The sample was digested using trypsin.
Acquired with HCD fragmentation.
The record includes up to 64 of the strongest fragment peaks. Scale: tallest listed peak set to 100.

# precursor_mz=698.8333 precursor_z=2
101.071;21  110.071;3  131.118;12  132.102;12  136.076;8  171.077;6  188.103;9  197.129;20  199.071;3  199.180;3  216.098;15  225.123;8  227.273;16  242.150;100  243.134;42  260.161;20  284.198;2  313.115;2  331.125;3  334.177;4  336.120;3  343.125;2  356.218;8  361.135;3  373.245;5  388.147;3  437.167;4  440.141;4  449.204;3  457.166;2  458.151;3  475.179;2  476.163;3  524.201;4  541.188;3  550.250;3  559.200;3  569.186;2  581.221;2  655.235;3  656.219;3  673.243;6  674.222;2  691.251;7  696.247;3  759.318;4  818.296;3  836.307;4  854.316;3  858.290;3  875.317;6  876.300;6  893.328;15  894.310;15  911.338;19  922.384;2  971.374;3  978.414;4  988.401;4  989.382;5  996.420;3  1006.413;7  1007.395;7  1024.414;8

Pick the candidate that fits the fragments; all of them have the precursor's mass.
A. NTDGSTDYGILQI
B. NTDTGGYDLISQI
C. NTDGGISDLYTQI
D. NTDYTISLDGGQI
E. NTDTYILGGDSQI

Chosen: A (NTDGSTDYGILQI). The b and y ions that match come to 11 for A, 4 for B, 5 for C, 4 for D and 4 for E.

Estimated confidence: firm, 99%
Assigned peaks:
y1	132.102
y2	260.161
y3	373.245
b2	216.098
b3	331.125
b4	388.147
b5	475.179
b7	691.251
b8	854.316
b9	911.338
b10	1024.414
y2-H2O	242.150
y2-NH3	243.134
y3-NH3	356.218
b2-NH3	199.071
b3-H2O	313.115
b5-H2O	457.166
b5-NH3	458.151
b6-NH3	559.200
b7-H2O	673.243
b7-NH3	674.222
b8-H2O	836.307
b9-H2O	893.328
b9-NH3	894.310
b10-H2O	1006.413
b10-NH3	1007.395
a2	188.103
int(GIL)	284.198
int(YGI)	334.177
int(DYG)	336.120
int(TDGS)	361.135
int(TDYG)	437.167
int(DYGI)	449.204
imm. Q	101.071
imm. Y	136.076